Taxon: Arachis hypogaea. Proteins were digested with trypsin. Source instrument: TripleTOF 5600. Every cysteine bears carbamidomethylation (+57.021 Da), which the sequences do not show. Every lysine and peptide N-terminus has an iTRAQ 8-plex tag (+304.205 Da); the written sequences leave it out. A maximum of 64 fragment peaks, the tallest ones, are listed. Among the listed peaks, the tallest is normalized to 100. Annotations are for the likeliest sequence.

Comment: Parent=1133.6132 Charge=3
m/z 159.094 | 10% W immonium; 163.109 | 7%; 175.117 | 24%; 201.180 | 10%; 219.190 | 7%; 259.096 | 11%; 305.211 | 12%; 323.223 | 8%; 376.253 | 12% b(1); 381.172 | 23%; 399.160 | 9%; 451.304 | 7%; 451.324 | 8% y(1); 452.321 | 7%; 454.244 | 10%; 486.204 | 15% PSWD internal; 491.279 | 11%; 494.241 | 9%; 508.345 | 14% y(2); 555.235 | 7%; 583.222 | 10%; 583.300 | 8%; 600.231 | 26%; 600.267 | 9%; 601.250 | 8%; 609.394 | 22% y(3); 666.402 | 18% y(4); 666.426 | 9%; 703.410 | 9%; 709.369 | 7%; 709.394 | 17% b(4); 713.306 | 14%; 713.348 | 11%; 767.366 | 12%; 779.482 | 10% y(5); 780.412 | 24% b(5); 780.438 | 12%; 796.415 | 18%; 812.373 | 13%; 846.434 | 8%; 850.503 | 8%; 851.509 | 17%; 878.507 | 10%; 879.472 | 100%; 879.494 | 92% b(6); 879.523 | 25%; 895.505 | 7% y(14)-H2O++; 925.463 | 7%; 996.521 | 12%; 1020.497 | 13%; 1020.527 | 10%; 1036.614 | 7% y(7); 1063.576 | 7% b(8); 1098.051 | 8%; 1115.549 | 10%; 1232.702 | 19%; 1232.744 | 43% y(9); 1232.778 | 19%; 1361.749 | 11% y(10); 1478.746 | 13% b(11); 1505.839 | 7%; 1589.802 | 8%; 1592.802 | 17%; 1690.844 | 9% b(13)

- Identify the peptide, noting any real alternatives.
  AFADAVPSWDNIVIAYEPVWAIGTGK [99%]